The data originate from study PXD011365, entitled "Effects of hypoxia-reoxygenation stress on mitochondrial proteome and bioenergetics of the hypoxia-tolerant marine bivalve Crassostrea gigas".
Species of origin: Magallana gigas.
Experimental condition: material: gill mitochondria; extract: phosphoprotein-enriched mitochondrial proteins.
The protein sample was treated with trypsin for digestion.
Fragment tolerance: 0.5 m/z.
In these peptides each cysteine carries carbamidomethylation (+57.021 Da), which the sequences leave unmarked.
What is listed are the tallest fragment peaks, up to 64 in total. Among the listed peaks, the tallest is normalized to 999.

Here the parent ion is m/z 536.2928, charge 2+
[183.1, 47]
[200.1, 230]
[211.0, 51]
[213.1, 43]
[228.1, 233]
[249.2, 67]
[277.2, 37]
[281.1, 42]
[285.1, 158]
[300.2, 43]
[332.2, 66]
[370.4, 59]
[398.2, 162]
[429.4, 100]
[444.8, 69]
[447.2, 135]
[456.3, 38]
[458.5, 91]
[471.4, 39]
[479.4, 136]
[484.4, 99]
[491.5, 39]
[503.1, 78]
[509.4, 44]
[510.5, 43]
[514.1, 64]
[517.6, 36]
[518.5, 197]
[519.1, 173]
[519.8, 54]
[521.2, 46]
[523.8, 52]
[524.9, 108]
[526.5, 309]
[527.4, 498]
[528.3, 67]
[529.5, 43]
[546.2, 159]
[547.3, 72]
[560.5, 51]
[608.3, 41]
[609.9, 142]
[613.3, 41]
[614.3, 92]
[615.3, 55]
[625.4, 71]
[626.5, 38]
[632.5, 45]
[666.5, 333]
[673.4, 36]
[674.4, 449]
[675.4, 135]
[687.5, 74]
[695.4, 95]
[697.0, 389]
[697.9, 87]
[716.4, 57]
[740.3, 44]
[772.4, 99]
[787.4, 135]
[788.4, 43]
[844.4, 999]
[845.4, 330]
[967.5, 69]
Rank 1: NLGLQVDNAK
Estimated confidence: 0.99
Molecular formula: C45H78N14O16 | Theoretical neutral mass: 1070.5720 Da | Error: -0.9 ppm | Backbone bonds with an ion: 7 of 9 | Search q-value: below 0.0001 | Order taken from the database: N8-K10
Fragment assignments: 200.1 a(2)+ or y(2)-H2O+ | 211.0 b(2)-NH3+ | 228.1 b(2)+ | 285.1 b(3)+ | 332.2 y(3)+ | 398.2 b(4)+ | 447.2 y(4)+ | 479.4 y(9)++ | 509.4 b(5)-NH3+ | 527.4 precursor-H2O++ | 546.2 y(5)+ | 547.3 y(5)+ isotope | 608.3 b(6)-NH3+ | 625.4 b(6)+ | 626.5 b(6)+ isotope | 674.4 y(6)+ | 675.4 y(6)+ isotope | 740.3 b(7)+ | 787.4 y(7)+ | 788.4 y(7)+ isotope | 844.4 y(8)+ | 845.4 y(8)+ isotope